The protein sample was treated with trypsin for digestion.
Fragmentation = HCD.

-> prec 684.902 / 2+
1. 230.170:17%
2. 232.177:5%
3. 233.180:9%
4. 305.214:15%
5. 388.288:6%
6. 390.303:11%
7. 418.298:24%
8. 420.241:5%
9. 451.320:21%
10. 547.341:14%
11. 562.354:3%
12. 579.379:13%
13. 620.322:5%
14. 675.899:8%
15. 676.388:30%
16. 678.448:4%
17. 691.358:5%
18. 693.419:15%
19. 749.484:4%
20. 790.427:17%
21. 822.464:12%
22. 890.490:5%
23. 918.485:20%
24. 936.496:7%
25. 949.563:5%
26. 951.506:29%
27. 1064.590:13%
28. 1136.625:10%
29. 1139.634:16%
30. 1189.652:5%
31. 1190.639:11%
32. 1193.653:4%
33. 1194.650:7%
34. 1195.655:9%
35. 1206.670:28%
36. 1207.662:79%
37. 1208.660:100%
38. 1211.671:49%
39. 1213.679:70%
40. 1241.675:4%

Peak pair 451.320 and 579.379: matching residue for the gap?
Difference 128.059, in line with glutamine (Q) (residue mass 128.059).

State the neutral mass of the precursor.
1367.789 Da, calculated as (m/z − 1.00728) × 2.

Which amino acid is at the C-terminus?
The residue is lysine (K).

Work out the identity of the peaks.
m/z 305.214: tag ion
m/z 420.241: b1
m/z 451.320: y1
m/z 562.354: y2-NH3
m/z 579.379: y2
m/z 620.322: b3
m/z 675.899: precursor-H2O++
m/z 676.388: precursor-NH3++
m/z 678.448: y3
m/z 691.358: b4
m/z 749.484: y4
m/z 790.427: b5
m/z 890.490: a6
m/z 918.485: b6
m/z 949.563: y6

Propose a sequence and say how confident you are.
[+304.2071]-DAEAVQK[+304.2071]
Est. probability: 0.98